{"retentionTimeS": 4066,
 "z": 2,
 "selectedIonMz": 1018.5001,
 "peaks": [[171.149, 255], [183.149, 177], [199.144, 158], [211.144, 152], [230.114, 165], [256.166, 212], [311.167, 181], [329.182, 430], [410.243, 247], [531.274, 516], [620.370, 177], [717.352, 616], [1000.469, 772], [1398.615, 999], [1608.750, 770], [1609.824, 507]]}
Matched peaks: {"y5": 531.274, "y6": 717.352, "y9": 1000.469, "y13": 1398.615, "y15": 1608.750, "b2": 199.144, "b3": 256.166, "b5-H2O": 410.243, "b7-H2O": 620.370, "a2": 171.149, "internal-PL-CO": 183.149, "internal-PL": 211.144, "internal-GAT": 230.114, "internal-VGAT": 329.182}
Call: VVGATPLPADDPADWPEGTK
Certainty: probable
PTMs: none
Error: -2.1 ppm
Matched intensity: 89%
Bond coverage: 7 of 19
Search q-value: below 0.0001
Precursor neutral mass: 2034.986 Da

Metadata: The sample is from Microbacterium sp. Sample details: strain: HG3. Digestion was done with trypsin. MS used: Q Exactive HF.